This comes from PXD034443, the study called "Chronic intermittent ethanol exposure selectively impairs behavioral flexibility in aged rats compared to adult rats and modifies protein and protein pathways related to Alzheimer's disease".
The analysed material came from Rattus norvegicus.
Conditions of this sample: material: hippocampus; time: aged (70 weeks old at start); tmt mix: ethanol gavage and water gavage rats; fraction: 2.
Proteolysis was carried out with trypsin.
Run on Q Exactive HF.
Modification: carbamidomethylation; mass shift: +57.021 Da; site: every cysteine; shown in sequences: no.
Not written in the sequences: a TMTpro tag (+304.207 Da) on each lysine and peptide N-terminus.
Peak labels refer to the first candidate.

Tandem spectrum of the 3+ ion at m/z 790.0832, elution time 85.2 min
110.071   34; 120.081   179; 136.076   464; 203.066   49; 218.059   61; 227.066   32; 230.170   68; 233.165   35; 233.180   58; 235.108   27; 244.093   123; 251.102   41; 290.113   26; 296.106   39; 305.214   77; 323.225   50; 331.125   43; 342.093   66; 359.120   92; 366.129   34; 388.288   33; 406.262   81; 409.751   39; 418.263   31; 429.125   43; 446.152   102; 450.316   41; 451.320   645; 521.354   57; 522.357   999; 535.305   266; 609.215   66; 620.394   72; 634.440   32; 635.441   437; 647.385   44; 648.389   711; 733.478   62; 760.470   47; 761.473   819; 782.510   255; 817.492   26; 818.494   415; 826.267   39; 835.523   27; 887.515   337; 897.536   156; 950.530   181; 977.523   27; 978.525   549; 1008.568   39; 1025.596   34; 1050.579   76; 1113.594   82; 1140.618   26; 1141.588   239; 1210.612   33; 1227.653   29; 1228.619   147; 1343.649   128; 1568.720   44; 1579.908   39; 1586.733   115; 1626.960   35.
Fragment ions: 451.320 [y1 +K], 522.357 [y2 +A], 635.441 [y3 +L], 782.510 [y4 +F], 897.536 [y5 +D], 1025.596 [y6 +Q], 1140.618 [y7 +D], 1227.653 [y8 +S], 406.262 [b1 +T], 535.305 [b2 +E], 648.389 [b3 +L], 761.473 [b4 +L], 818.494 [b5 +G], 978.525 [b6 +C], 1141.588 [b7 +Y], 1228.619 [b8 +S], 1343.649 [b9 +D], 1586.733 [b11 +QD], 1008.568 [y6-NH3], 1210.612 [b8-H2O], 1568.720 [b11-H2O], 620.394 [a3], 733.478 [a4], 950.530 [a6], 1113.594 [a7], 203.066 [int SD], 218.059 [int GC], 244.093 [int DQ], 251.102 [int YS], 331.125 [int SDQ], 359.120 [int DQD], 366.129 [int YSD], 446.152 [int SDQD], 120.081 [F immonium], 136.076 [Y immonium], 305.214 [cleaved tag]
First choice: TELLGCYSDQDFLAK, 0.99
Modified residues: only the fixed ones
Molecular formula: C93[13C]14H168N20[15N]4O33S
Theoretical neutral mass: 2367.2277 Da
Backbone bonds with an ion: 14 of 14
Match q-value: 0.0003
From protein: Mitoguardin 2 (Miga2, A6JTY1)
Location: 338-352
Observed mass: 2367.228 Da
Residues whose order the peaks leave open: none